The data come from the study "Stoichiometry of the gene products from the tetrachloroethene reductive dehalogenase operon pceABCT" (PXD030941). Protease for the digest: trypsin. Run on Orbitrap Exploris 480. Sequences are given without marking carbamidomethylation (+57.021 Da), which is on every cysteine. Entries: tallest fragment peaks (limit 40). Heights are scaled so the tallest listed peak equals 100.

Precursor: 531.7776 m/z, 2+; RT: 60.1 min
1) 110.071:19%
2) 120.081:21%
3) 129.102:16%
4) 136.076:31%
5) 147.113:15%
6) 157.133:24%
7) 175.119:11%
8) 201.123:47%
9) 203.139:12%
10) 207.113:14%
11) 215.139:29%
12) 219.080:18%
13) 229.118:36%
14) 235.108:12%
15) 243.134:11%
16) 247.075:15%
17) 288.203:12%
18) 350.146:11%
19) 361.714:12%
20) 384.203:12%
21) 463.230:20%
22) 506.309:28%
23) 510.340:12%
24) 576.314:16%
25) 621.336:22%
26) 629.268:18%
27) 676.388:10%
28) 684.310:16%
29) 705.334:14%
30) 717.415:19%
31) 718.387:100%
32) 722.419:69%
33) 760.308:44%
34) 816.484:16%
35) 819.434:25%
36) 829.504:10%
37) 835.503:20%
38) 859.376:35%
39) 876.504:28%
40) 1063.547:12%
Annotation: 129.102 [y1-H2O]; 147.113 [y1]; 219.080 [a2]; 247.075 [b2]; 717.415 [y7]; 816.484 [y8]
Sequences that fit:
1. DMVAAVLSEK: probable
PTMs: none; Molecular formula: C45H79N11O16S; Precursor error: -1.9 ppm; Matched intensity: 11%; Bonds covered: 3 of 9; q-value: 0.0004; Neutral mass: 1061.541 Da